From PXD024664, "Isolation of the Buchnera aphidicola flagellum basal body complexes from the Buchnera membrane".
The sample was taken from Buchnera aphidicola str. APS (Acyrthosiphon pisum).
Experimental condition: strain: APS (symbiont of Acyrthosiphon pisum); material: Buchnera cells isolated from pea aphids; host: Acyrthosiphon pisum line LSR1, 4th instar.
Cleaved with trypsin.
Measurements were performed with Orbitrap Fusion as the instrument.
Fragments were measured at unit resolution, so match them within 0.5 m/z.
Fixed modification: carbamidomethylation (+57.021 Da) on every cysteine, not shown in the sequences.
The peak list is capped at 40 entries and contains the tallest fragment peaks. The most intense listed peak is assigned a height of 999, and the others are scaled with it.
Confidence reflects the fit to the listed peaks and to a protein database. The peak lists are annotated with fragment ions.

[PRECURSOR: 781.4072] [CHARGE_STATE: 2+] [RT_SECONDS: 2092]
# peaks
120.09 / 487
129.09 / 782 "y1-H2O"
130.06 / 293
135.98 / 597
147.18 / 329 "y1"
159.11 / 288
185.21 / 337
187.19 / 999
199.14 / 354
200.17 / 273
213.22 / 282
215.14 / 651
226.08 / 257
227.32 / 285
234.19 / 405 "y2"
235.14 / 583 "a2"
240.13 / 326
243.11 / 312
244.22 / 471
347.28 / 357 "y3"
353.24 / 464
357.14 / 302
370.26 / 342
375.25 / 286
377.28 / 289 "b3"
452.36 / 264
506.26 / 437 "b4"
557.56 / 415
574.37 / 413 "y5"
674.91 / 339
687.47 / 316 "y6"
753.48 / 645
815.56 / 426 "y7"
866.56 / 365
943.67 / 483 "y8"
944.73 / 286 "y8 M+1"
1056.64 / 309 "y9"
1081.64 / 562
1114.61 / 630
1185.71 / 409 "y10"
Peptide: MMNEIQQIQVISK
Assignment confidence: high, 99%
Mods: none | Calculated monoisotopic mass: 1560.8004 Da | Share of listed intensity explained: 35% | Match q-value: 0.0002 | Protein match: Signal recognition particle protein (ffh, P57473)